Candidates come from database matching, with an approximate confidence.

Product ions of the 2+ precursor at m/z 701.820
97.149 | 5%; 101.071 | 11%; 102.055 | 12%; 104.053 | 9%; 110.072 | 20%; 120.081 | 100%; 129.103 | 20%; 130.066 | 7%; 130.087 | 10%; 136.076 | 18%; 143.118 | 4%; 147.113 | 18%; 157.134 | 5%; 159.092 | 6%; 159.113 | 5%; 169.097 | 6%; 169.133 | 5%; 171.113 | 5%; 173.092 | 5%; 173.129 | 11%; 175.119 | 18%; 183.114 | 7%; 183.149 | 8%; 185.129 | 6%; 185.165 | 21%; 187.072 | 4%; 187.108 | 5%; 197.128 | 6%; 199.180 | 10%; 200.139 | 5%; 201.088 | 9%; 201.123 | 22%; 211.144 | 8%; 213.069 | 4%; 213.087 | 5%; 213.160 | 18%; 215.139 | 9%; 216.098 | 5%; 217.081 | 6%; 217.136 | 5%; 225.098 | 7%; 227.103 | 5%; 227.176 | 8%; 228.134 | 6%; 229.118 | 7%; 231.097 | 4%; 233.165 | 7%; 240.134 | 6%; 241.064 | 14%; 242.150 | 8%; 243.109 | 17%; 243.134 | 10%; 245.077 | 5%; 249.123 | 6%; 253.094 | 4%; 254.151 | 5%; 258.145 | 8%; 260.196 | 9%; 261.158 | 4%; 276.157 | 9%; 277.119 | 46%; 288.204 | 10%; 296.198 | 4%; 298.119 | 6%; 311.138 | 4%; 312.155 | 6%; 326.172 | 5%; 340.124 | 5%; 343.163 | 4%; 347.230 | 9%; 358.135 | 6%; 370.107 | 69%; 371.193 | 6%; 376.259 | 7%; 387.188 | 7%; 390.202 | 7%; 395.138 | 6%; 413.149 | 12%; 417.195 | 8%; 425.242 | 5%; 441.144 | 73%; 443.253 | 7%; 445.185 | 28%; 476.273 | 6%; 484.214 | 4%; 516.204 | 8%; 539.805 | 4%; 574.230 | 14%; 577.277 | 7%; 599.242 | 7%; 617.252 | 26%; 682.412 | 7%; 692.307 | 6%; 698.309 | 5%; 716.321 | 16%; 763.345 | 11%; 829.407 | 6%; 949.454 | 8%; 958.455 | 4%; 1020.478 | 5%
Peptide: (pyro)-QWFELVTASDHS
Conf.: almost certain
Formula: C64H87N15O21
Explained intensity: 29%
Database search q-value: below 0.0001
Species: Mus musculus
Precursor neutral mass: 1401.625 Da
Order taken from the database: Q1-W2, A8-S9, H11-S12
Peak identities:
imm. Q: 101.071
imm. E: 102.055
imm. H: 110.072
imm. F: 120.081
imm. W: 159.092
y(2)-H2O: 225.098
y(2): 243.109
b(2): 298.119
y(3)-H2O: 340.124
y(3): 358.135
internal FEL: 390.202
a(3): 417.195
internal ELVT: 443.253
b(3): 445.185
y(5): 516.204
b(4): 574.230
y(6)-H2O: 599.242
y(6): 617.252
y(7)-H2O: 698.309
y(7): 716.321
y(8): 829.407

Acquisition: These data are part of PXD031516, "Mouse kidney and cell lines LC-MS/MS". The sample derives from Mus musculus. Conditions of this sample: genotype: wild type. The proteins underwent trypsin digestion. Fragmentation method: HCD.